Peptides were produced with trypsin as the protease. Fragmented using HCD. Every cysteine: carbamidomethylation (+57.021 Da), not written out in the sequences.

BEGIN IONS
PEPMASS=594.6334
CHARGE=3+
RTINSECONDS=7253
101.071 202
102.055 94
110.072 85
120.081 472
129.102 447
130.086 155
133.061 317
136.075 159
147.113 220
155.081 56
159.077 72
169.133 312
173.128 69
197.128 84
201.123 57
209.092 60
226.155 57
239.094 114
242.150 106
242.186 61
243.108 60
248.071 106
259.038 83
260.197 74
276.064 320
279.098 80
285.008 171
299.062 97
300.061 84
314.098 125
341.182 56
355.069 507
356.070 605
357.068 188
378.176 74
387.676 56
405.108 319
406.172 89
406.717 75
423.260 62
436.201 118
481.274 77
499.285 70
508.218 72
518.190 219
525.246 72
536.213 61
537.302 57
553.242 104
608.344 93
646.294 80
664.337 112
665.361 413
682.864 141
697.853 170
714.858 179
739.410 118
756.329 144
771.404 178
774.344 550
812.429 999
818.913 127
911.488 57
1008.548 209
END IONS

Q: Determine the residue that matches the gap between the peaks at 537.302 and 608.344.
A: Gap of 71.042 observed, consistent with residue mass 71.037 for alanine (A).

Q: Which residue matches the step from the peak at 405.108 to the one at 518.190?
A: Here the gap is 113.082, a match for leucine or isoleucine (L/I) with its residue mass of 113.084.

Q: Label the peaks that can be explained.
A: y1 (147.113); y2 (260.197); y3 (423.260); y4 (537.302); y5 (608.344); y6 (665.361); y7 (812.429); y7 2+ (406.717); y9 (1008.548); b2 (276.064); b3 (405.108); b4 (518.190); b6 (774.344); b6 2+ (387.676); b7 2+ (436.201); y1-H2O (129.102); y1-NH3 (130.086); y2-H2O (242.186); b6-H2O (756.329); a2 (248.071); internal PV-CO (169.133); internal PV (197.128); internal GAN (243.108); internal GANY (406.172); internal EIKQ (499.285); immonium Q (101.071); immonium E (102.055); immonium F (120.081); immonium Y (136.075)

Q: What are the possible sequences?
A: DCEIKQPVFGANYIK [0.99]

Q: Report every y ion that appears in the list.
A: y1, y2, y3, y4, y5, y6, y7 and y9.